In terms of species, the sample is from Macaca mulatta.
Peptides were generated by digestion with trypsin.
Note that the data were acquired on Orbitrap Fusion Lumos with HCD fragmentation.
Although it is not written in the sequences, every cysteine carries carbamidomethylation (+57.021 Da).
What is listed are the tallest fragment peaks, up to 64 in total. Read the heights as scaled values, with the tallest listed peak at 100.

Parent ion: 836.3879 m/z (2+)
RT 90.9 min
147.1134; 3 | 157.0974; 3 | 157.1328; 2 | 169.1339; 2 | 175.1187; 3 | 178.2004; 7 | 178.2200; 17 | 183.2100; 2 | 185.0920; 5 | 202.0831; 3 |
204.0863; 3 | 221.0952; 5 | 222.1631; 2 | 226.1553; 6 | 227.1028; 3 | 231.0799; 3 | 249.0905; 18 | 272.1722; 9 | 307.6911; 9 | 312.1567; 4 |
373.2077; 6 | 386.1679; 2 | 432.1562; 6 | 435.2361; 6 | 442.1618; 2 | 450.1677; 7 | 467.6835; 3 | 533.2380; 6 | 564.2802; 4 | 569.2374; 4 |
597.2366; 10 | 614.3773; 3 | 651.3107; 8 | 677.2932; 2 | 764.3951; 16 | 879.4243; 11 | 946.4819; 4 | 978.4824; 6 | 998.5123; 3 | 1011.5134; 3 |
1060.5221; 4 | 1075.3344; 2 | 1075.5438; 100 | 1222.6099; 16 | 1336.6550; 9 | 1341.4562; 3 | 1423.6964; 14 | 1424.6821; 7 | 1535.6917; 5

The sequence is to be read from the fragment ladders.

The precursor's neutral mass is 1670.761 Da, given m/z 836.3879 and charge 2+.

For the y series, read from the C-terminus and start from water plus a proton (19.018):
y1 175.1187: +156.1009 = R
y2 272.1722: +97.0535 = P
y3 435.2361: +163.0639 = Y
y4 564.2802: +129.0441 = E
y5 651.3107: +87.0305 = S
y6 764.3951: +113.0844 = L/I
y7 879.4243: +115.0292 = D
y8 978.4824: +99.0581 = V
y9 1075.5438: +97.0614 = P
y10 1222.6099: +147.0661 = F
y11 1336.6550: +114.0451 = N
y12 1423.6964: +87.0414 = S
Last y ion to MH+: 248.07 = a gap consistent with M(+15.99) + T

b ions, from the N-terminus, starting at a proton (1.007):
b2 249.0905: +248.0832 = a gap consistent with M(+15.99) + T
b4 450.1677: +201.0772 = a gap consistent with N + S
b5 597.2366: +147.0689 = F

These singly charged ions give only part of the sequence: [gap 248.0832]SNFPVDLSEYPR. Mass does not tell L from I, so L stands for either.

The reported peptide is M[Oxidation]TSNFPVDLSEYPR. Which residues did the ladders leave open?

M[Oxidation]T accounts for the 248.0832 gap (calc. 248.083).
The whole peptide comes to 1670.761 Da, against 1670.761 measured.

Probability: 99%
Ion assignments:
m/z 1075.5438: y9
m/z 249.0905: b2
m/z 764.3951: y6
m/z 1222.6099: y10
m/z 1423.6964: y12
m/z 879.4243: y7
m/z 597.2366: b5
m/z 272.1722: y2
m/z 1336.6550: y11
m/z 651.3107: y5
m/z 450.1677: b4
m/z 978.4824: y8
m/z 533.2380: b5-64
m/z 435.2361: y3
m/z 432.1562: b4-18
m/z 185.0920: b2-64
m/z 221.0952: a2
m/z 569.2374: a5
m/z 564.2802: y4
m/z 312.1567: int PVD
m/z 202.0831: int SN
m/z 175.1187: y1
m/z 231.0799: b2-18
m/z 386.1679: b4-64